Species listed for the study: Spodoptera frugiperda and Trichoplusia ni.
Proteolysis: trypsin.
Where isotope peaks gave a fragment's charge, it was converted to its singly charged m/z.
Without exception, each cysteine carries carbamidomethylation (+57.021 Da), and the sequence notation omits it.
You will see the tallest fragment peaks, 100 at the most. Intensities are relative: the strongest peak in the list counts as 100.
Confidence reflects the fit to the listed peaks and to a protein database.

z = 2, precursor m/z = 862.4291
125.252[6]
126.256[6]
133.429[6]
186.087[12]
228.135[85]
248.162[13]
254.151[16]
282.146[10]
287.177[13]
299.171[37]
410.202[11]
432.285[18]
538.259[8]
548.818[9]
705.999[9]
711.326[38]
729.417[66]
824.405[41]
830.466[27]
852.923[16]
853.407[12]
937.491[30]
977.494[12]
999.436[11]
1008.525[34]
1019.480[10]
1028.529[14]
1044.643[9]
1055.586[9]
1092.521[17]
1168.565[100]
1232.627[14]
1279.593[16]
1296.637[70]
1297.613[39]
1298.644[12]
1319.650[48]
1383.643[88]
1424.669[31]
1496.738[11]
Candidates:
  AGVISGFDM[+15.9949]TPEAALTK	99%
Modified residues: oxidation on M9 | Precursor mass error: -3.6 ppm | Share of listed intensity explained: 49% | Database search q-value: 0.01 | From protein: asparaginase (LOC113504784, A0A7E5WQV4) | Residues: 360-376
Assigned peaks:
y(2)	248.162
y(4)	432.285
y(7)	729.417
y(8)	830.466
y(9)	977.494
y(12)	1296.637
y(13)	1383.643
y(14)	1496.738
b(3)	228.135
b(11)	1092.521
y(10)-CH4SO	1028.529
y(10)-NH3++	538.259
y(12)-CH4SO	1232.627
y(12)-NH3	1279.593
y(13)-CH4SO	1319.650